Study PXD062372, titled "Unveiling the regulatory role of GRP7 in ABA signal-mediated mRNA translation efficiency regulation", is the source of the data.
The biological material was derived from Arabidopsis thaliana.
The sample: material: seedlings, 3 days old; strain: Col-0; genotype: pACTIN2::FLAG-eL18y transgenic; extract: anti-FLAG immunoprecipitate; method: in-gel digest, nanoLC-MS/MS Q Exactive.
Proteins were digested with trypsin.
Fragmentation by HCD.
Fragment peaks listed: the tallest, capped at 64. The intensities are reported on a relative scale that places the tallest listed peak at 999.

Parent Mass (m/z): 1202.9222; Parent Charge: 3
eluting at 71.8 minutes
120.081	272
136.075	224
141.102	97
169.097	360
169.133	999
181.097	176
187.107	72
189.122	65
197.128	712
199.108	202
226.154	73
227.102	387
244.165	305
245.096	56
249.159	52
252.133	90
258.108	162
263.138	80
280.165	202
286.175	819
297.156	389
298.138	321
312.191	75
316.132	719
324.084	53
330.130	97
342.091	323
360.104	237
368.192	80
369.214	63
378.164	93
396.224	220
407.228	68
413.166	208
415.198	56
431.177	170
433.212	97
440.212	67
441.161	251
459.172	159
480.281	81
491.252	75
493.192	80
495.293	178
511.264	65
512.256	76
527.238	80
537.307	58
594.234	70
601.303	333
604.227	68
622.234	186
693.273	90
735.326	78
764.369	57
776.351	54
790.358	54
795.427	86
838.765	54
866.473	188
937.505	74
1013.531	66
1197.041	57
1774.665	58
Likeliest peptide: EDDVYIAPAQVVTQAAFVPEAPLTTTDYPAM[+15.9949]PVA
Est. probability: 90%
Runners-up: -
Mods: oxidation on M31
Precursor mass error: -1.1 ppm
Share of listed intensity explained: 51%
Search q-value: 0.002
Order not shown by the fragments: E1-D3, A7-D27, P29-A30, V33-A34
Fragment ions: y3 at 286.175, int. PAM[+15.9949] at 316.132, int. PAQ at 297.156, y6 at 601.303, b3-18 at 342.091, int. PEA at 298.138, imm. F at 120.081, b4-18 at 441.161, b3 at 360.104, imm. Y at 136.075, int. PAQV at 396.224, b5 at 622.234, int. PAQVV at 495.293, a4 at 431.177, b4 at 459.172, int. DDV at 330.130, y4 at 433.212, int. DVY at 378.164, int. APAQ at 368.192, int. DDVY at 493.192, b6 at 735.326, int. PAM[+15.9949]PV at 512.256, int. DVYI at 491.252, int. PLT at 312.191, b5-18 at 604.227, y2 at 189.122, y4-64 at 369.214, y7 at 764.369, y4-18 at 415.198